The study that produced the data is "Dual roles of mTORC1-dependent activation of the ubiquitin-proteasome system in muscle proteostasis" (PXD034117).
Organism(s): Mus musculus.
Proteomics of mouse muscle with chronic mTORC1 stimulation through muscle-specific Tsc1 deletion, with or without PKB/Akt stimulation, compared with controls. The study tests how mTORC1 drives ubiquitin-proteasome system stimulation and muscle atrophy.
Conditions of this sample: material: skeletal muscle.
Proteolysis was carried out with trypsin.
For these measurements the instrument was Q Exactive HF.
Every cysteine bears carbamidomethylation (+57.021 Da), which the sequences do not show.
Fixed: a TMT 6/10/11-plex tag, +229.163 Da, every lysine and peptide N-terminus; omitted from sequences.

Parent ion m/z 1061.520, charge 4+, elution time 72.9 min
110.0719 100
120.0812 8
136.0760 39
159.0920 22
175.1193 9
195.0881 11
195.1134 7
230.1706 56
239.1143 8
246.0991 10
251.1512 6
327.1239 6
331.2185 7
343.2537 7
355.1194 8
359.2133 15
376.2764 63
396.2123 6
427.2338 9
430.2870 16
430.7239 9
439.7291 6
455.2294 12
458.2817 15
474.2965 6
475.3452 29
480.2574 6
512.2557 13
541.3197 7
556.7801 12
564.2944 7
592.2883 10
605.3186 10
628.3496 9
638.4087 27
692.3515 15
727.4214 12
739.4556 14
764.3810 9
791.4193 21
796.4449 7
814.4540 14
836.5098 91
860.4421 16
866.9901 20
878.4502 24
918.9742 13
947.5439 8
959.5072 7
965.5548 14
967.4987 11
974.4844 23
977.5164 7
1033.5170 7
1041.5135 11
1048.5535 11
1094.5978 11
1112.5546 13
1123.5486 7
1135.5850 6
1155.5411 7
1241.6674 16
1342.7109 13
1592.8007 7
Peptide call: EVM(ox)SVSYASTNLEWLHGCPPPYHTFEEPTYVK
Match probability: 99%
PTMs: oxidation on M3
Formula: C188[13C]8H286N42[15N]2O57S2
Explained intensity: 82%
Measured neutral mass: 4242.051 Da
Residues the ladder does not order: S9-C18, P20-H23
Labelled peaks: 376.2764 [y1] | 475.3452 [y2] | 638.4087 [y3] | 739.4556 [y4] | 836.5098 [y5] | 965.5548 [y6] | 1094.5978 [y7] | 1241.6674 [y8] | 1342.7109 [y9] | 918.9742 [y13 2+] | 967.4987 [y14 2+] | 359.2133 [b1] | 458.2817 [b2] | 605.3186 [b3] | 692.3515 [b4] | 791.4193 [b5] | 878.4502 [b6] | 1041.5135 [b7] | 1112.5546 [b8] | 1155.5411 [b18 2+] | 947.5439 [y6-H2O] | 541.3197 [b3-CH4SO] | 628.3496 [b4-CH4SO] | 727.4214 [b5-CH4SO] | 814.4540 [b6-CH4SO] | 860.4421 [b6-H2O] | 977.5164 [b7-CH4SO] | 1048.5535 [b8-CH4SO] | 1135.5850 [b9-CH4SO] | 1592.8007 [b13-CH4SO] | 331.2185 [a1] | 430.2870 [a2] | 195.0881 [internal HG] | 195.1134 [internal PP] | 239.1143 [internal HT] | 251.1512 [internal LH] | 355.1194 [internal HGC] | 455.2294 [internal PPPY] | 592.2883 [internal PPPYH] | 110.0719 [Imm-H] | 120.0812 [Imm-F] | 136.0760 [Imm-Y] | 159.0920 [Imm-W] | 230.1706 [whole tag]